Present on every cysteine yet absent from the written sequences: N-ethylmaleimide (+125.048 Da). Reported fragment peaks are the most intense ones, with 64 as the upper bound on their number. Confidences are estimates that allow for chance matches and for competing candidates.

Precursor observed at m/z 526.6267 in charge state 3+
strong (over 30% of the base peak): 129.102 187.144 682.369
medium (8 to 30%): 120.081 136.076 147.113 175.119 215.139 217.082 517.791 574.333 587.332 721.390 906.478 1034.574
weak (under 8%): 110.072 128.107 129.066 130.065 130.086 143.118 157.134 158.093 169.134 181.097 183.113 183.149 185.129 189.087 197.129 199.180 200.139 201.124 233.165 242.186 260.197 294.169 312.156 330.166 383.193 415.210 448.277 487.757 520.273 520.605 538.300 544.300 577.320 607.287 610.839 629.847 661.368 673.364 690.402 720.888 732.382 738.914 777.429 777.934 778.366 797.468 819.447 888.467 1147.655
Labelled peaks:
147.113	y1 +K
260.197	y2 +I
448.277	y4 +ST
577.320	y5 +E
690.402	y6 +I
819.447	y7 +E
906.478	y8 +S
1034.574	y9 +K
517.791	y9(2+)
1147.655	y10 +I
574.333	y10(2+)
682.369	y12(2+) +SE
738.914	y13(2+) +L
215.139	b2 +TL
544.300	b5 +SEI
888.467	b8 +KSE
129.102	y1-18
130.086	y1-17
242.186	y2-18
629.847	y11-18(2+)
197.129	b2-18
187.144	a2
183.113	LS-18 internal
189.087	ST internal
201.124	LS internal
217.082	SE internal
312.156	LSE-18 internal
330.166	LSE internal
Top candidate: TLSEIKSEIESTIK
Match probability: 0.99
Mods: none; Theoretical neutral mass: 1576.8560 Da; Precursor mass error: +1.5 ppm; Share of listed intensity explained: 66%; Protein's organism: Drosophila melanogaster; Order not shown by the fragments: S3-E4, S11-T12

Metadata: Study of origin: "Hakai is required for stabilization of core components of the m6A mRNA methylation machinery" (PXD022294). Origin (species): Drosophila melanogaster. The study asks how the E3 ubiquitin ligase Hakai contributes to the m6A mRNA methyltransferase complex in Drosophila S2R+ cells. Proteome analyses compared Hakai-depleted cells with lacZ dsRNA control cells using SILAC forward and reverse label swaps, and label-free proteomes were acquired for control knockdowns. Experimental condition: strain: S2R+; material: cells; genotype: control knockdown (lacZ dsRNA). Protease for the digest: trypsin. Precursors were fragmented using HCD; instrument: Q Exactive Plus.